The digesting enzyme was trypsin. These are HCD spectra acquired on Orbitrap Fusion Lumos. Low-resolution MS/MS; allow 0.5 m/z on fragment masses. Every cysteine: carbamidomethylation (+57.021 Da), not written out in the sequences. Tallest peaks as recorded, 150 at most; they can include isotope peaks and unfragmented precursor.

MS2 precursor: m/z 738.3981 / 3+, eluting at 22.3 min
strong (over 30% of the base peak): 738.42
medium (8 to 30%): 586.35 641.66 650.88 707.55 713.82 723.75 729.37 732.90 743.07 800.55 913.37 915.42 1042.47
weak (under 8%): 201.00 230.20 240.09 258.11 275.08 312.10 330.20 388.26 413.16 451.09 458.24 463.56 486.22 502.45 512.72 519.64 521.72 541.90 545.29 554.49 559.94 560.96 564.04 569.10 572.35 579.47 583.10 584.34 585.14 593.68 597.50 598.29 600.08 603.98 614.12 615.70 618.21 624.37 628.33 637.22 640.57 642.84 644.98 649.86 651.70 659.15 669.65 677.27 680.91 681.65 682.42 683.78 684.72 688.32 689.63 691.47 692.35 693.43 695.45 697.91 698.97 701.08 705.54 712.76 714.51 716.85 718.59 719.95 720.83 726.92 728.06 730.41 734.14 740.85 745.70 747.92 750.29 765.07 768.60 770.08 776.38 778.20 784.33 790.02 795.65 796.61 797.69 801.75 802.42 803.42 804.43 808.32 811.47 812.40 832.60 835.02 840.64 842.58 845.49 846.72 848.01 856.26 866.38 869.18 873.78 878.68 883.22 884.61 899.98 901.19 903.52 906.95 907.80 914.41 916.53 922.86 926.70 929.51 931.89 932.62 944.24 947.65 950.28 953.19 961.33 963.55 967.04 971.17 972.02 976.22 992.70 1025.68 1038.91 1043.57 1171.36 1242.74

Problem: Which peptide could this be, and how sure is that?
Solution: TQKKQVEEAEELANLNLQK - firm

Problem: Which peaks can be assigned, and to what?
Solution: b2 at 230.20, y3 at 388.26, y4 at 502.45, y10(2+) or b10(2+) at 586.35, b11(2+) at 650.88, b12(2+) at 707.55, y6 at 729.37, y6 13C at 730.41, b13(2+) at 743.07, y7 or y14(2+) at 800.55, b7 at 842.58, b16(2+) or y8 at 913.37, y17(2+) at 992.70, y9 or b9 at 1042.47, y11 at 1242.74

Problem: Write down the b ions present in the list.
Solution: b2, b7, b11, b12 and b13.